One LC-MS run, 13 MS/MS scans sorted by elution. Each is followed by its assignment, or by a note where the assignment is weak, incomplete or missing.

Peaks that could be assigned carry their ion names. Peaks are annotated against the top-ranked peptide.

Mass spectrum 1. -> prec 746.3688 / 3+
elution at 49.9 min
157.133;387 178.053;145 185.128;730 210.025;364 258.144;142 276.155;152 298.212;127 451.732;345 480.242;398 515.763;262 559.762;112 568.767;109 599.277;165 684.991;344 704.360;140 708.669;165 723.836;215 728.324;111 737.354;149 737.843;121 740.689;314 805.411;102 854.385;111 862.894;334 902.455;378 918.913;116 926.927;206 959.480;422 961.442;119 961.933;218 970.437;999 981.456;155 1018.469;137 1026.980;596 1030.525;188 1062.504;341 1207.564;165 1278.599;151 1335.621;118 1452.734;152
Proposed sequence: not identified

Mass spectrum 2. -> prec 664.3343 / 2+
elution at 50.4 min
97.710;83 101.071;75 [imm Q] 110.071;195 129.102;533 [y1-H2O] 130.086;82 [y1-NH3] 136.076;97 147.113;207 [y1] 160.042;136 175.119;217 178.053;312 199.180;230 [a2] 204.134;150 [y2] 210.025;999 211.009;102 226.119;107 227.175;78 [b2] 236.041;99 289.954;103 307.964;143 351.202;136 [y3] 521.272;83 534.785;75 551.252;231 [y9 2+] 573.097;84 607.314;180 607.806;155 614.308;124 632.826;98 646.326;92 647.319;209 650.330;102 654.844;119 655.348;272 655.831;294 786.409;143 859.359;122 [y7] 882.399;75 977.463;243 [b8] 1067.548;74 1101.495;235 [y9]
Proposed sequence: ILNKQQDDFGK plus a sodium ion in place of a proton (+21.982 Da), site not determined (high)
Protein's organism: Bos taurus

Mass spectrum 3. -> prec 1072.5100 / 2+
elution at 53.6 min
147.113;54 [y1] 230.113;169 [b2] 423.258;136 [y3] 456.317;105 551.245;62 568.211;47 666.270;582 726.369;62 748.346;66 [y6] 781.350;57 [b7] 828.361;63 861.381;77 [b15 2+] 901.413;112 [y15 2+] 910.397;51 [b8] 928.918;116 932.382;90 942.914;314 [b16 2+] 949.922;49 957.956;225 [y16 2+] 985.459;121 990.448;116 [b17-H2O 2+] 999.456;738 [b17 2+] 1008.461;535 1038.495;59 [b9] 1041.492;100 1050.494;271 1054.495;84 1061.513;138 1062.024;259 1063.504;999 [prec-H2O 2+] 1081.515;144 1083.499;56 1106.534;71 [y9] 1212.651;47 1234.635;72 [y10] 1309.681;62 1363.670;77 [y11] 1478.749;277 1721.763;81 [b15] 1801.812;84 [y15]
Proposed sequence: TQLGEDHEKTKESSEYLK, carrying a sodium ion in place of a proton (+21.982 Da) at an undetermined site (high)

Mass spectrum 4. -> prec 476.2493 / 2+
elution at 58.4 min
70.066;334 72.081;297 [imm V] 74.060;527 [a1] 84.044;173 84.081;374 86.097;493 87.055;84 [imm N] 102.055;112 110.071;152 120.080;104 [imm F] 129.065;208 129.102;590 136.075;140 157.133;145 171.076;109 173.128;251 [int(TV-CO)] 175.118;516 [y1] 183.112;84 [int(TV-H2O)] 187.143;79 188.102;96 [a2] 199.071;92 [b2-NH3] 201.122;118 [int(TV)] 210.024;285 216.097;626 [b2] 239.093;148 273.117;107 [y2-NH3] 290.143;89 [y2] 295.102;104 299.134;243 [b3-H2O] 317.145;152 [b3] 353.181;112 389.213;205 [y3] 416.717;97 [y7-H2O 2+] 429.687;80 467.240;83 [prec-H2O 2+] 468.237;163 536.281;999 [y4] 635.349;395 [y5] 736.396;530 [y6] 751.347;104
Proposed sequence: TNTVFVDR (very high)
Backbone bonds with an ion: 6 of 7
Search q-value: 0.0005
Residues the ladder does not order: T1-N2

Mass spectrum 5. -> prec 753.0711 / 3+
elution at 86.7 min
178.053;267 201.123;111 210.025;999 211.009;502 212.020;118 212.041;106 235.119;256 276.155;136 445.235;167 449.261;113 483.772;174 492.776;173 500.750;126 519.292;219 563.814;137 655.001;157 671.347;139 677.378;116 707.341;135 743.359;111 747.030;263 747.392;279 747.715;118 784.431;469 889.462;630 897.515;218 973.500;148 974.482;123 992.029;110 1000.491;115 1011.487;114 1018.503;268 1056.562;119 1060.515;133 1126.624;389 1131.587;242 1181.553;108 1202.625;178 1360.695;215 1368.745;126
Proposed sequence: no peptide assigned

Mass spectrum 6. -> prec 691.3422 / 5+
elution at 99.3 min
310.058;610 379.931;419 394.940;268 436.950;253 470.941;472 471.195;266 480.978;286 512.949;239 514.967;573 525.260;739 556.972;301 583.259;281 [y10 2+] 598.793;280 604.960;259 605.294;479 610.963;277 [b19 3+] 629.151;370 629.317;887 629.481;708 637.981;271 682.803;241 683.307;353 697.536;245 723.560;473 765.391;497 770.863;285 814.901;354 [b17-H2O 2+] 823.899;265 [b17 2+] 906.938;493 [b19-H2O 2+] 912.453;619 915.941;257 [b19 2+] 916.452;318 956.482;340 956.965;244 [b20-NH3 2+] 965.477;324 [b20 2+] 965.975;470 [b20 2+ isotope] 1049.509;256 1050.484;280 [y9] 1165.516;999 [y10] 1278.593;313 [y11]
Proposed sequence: EHGSQAGGKGRPNAADLPSVMLLN(deam)GDC(cam)SENLKK picked at isotope +1 (low)

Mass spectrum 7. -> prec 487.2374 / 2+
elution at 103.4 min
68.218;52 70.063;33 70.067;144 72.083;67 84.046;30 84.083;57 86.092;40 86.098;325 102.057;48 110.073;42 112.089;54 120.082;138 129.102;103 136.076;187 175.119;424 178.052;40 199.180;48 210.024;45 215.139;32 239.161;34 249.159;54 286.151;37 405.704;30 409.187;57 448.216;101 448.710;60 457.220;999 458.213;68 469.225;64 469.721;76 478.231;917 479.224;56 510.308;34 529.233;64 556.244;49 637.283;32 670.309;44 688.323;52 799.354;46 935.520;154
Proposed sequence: unidentified

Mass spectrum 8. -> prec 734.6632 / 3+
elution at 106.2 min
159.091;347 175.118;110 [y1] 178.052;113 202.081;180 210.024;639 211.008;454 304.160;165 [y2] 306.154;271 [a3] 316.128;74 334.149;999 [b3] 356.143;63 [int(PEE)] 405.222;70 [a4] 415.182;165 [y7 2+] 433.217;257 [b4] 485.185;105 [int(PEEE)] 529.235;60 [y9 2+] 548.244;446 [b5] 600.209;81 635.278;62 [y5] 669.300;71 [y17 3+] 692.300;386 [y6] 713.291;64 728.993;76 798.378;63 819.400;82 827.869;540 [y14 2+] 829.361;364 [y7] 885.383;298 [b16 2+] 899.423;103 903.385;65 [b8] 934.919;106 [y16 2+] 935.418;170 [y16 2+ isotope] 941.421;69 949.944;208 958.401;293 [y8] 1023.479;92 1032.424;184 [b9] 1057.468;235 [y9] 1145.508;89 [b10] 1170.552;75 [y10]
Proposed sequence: VN(-nh3)HVDPEEEIVEHGAMEER (moderate)

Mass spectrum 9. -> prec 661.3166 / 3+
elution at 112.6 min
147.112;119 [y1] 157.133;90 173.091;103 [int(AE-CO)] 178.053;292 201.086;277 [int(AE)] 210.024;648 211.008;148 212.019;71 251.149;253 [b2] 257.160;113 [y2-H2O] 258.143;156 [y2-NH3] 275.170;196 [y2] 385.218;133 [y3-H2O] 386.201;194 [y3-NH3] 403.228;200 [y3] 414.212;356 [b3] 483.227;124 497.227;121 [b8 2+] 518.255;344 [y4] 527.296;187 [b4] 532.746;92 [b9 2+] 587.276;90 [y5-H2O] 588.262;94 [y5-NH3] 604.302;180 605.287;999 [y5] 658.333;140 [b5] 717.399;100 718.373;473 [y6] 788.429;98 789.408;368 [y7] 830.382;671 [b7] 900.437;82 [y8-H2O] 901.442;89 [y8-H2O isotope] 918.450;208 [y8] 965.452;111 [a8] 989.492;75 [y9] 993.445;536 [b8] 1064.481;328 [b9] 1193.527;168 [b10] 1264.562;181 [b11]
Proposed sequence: LHYIMGDYAEALSN(deam)QQK (very high)
Backbone bonds with an ion: 14 of 16
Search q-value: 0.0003
Residues the ladder does not order: L1-H2, G6-D7

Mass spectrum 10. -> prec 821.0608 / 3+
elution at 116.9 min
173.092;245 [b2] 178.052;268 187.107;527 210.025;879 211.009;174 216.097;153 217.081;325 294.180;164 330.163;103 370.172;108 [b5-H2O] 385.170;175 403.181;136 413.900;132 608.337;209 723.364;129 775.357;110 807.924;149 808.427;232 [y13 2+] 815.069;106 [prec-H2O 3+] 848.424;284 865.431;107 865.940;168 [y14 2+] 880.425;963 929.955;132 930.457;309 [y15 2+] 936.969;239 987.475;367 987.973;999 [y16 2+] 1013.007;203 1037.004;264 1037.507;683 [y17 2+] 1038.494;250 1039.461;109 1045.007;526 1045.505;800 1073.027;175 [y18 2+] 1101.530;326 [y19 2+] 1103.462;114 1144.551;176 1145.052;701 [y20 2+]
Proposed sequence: TASGAVDEDALTLEELEEQ(deam)QRR (low) / TASGAVDEDALTLEELEEQQ(deam)RR (low)
The doubt is over which residue is modified.

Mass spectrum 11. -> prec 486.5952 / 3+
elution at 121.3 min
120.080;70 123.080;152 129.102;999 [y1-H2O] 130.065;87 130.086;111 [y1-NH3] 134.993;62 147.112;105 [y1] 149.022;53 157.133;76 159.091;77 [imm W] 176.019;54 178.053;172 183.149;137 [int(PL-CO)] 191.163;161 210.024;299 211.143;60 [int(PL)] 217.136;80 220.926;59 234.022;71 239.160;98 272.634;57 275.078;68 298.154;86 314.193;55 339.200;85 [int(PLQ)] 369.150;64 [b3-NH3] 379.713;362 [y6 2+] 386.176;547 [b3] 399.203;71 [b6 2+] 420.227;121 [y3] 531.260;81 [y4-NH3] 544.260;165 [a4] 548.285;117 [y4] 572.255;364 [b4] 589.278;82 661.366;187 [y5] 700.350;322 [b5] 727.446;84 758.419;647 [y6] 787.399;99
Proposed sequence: NRDWKPLQC(cam)LK (very high)
Backbone bonds with an ion: 7 of 10
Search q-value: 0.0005
Residues the ladder does not order: N1-D3, C9-L10

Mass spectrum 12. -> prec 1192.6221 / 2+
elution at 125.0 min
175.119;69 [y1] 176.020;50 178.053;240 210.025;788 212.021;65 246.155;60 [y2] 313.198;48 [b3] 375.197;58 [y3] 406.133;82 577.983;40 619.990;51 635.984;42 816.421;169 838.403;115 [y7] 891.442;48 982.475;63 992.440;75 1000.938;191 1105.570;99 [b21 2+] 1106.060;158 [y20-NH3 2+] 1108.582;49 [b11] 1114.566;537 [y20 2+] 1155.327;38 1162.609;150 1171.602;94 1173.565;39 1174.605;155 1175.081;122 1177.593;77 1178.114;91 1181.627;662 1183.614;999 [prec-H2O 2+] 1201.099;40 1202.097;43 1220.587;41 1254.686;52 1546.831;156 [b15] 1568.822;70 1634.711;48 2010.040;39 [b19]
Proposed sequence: VGRPSNIGQAQPIIDQLAEEAR plus a sodium ion in place of a proton (+21.982 Da), site not determined (low)

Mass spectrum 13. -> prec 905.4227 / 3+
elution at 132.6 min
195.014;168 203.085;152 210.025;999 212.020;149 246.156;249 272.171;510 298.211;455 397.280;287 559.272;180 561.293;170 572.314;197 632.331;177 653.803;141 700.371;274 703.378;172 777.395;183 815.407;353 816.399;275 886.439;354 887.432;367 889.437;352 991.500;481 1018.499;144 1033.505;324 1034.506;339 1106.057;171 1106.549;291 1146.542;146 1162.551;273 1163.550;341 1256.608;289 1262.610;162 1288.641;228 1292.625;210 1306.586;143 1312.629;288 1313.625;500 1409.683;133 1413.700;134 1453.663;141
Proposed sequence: unassigned

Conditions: Species in the dataset: Homo sapiens and Mus musculus. The protein sample was treated with trypsin for digestion. Acquired on Q Exactive.